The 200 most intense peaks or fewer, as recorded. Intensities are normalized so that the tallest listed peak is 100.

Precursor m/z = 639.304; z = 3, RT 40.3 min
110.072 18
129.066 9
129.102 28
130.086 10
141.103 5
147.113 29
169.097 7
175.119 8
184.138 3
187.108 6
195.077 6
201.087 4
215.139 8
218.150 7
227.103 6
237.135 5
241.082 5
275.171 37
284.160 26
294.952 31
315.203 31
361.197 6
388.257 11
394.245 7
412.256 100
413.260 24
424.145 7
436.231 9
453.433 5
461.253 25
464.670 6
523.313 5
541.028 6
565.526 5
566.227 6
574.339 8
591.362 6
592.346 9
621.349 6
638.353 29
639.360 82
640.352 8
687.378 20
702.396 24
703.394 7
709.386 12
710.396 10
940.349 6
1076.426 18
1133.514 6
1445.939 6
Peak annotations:
ion	m/z
y4	412.256
y3	315.203
y1	147.113
y1-H2O	129.102
y4 isotope	413.260
b9-H2O	1076.426
y7	709.386
y1-NH3	130.086
y7 isotope	710.396
y4-H2O	394.245
y2	218.150
b2-H2O	241.082
Suggested sequence: EENSFDRDTIAPEPPAK - 0.90
Intensity explained: 37% | Protein match: Protein CBFA2T2 (CBFA2T2, O43439) | Residues: 242-258 | Observed mass: 1914.890 Da

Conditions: Species sampled: Homo sapiens. Digestion: trypsin. MS2 fragmentation method: HCD.